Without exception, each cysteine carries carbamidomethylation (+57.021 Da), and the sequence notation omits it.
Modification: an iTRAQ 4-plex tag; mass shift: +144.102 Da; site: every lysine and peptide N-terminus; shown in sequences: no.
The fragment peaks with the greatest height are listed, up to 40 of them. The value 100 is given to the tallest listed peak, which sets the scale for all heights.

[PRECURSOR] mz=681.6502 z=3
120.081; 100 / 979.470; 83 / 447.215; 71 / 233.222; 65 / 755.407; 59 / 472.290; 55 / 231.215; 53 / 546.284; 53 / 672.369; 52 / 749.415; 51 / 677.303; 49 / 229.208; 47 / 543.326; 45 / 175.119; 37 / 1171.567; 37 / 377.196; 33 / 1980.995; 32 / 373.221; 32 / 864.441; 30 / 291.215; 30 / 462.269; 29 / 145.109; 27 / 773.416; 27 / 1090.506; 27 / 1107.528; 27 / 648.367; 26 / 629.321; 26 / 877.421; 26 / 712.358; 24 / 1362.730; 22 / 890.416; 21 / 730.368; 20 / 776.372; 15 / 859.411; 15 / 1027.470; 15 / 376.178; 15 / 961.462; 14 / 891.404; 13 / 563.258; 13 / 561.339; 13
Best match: CAAVTTEFENVNADAMR [near certain, 99%]
Formula: C81[13C]3H135N24[15N]O30S2; Precursor mass error: -1.5 ppm; Matched intensity: 36%; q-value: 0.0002; Neutral mass: 2041.929 Da
Fragment assignments:
- 120.081: immonium F
- 447.215: b3
- 546.284: b4
- 677.303: y6
- 175.119: y1
- 377.196: y3
- 145.109: tag ion
- 629.321: b5-18
- 877.421: b7
- 890.416: y8
- 730.368: b6-18
- 776.372: y7
- 859.411: b7-18
- 376.178: b2
- 563.258: y5

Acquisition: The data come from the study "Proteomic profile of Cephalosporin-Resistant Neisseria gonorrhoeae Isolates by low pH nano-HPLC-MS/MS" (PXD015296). The material is from Neisseria gonorrhoeae. Experimental condition: material: cells; medium: GC agar; time: 20 h growth; extract: whole-cell lysate, tryptic peptides; itraq channels: reference strain ATCC 49226 (114) and three cephalosporin-resistant clinical isolates (115, 116, 117). Enzymatic digestion was performed using trypsin. Data acquired on Q Exactive.